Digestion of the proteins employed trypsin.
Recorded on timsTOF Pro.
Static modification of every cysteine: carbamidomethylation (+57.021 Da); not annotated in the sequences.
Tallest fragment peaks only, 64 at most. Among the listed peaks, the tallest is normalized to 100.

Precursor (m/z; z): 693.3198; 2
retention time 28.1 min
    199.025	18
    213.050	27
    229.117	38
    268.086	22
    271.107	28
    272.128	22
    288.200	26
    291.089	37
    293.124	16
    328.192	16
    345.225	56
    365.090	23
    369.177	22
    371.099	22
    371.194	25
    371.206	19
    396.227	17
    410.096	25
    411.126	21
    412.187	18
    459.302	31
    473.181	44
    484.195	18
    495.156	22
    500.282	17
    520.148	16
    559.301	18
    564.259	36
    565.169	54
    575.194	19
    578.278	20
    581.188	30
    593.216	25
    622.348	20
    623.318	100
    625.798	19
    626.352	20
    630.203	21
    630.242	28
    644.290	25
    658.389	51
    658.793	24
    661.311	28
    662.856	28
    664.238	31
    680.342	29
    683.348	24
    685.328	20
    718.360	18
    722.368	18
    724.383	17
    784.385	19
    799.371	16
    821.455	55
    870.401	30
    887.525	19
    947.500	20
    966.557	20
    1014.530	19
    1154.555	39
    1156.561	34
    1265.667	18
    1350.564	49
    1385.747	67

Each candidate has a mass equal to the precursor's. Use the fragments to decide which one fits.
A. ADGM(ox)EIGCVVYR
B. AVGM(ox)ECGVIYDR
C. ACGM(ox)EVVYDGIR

Answer: C
b and y ions that find a matching peak: 0 for A, 1 for B and 7 for C.

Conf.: probable, 90%
Fragment matches: [(288.200, "y(2)"), (328.192, "y(3)-NH3"), (345.225, "y(3)"), (565.169, "b(5)"), (623.318, "y(5)"), (661.311, "parent-CH4SO++"), (664.238, "b(6)"), (821.455, "y(7)"), (1154.555, "y(10)")]